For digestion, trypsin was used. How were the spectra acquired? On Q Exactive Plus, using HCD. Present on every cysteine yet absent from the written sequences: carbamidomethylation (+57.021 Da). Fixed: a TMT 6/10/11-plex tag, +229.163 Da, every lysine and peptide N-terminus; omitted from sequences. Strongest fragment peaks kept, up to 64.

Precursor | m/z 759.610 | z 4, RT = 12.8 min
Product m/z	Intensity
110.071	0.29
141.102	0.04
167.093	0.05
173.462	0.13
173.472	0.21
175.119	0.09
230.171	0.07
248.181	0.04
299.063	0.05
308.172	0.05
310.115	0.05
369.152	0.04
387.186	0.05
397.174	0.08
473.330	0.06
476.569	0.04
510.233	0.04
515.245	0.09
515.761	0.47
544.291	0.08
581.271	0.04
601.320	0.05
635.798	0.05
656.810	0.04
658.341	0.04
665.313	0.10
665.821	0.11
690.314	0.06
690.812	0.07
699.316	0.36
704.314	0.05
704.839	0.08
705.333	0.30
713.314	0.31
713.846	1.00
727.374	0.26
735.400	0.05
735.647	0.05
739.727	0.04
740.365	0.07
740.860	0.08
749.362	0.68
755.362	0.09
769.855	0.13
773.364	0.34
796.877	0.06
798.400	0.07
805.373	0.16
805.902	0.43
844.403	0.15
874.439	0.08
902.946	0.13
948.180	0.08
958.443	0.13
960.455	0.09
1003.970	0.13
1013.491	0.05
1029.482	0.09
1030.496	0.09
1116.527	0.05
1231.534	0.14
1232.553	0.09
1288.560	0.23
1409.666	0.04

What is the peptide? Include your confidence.
EGGAGGDANASDGHLAPPSDGSAGNAQNRR (confidence 99%)

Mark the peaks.
110.07 imm. H, 175.12 y1, 230.17 cleaved tag, 308.17 GHL internal, 310.12 DGH internal, 397.17 PPSD internal, 515.76 y10++, 544.29 b4, 601.32 b5, 656.81 y13-NH3++, 658.34 b6, 665.31 y13++, 665.82 y13++ iso1, 704.31 b14-H2O++, 704.84 y14-H2O++, 705.33 y14-NH3++, 713.31 b14++, 713.85 y14++, 740.37 y15-H2O++, 740.86 y15-NH3++, 749.36 y15++, 755.36 prec-NH3++++, 769.86 b15++, 773.36 b7, 798.40 y7-NH3, 805.37 b16++, 805.90 y16++, 844.40 b8, 874.44 y17++, 902.95 y18++, 958.44 b9, 960.46 y19++, 1003.97 y20++, 1013.49 y10-NH3, 1029.48 b10, 1030.50 y10, 1116.53 b11, 1231.53 b12, 1232.55 y12, 1288.56 b13, 1409.67 y14-NH3

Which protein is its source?
Eukaryotic translation initiation factor 2A (CTHT_0017410, G0S2J1, Chaetomium thermophilum), residues 536 to 565.

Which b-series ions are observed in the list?
b4, b5, b6, b7, b8, b9, b10, b11, b12, b13, b14, b15 and b16.

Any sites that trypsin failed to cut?
1, located after R29.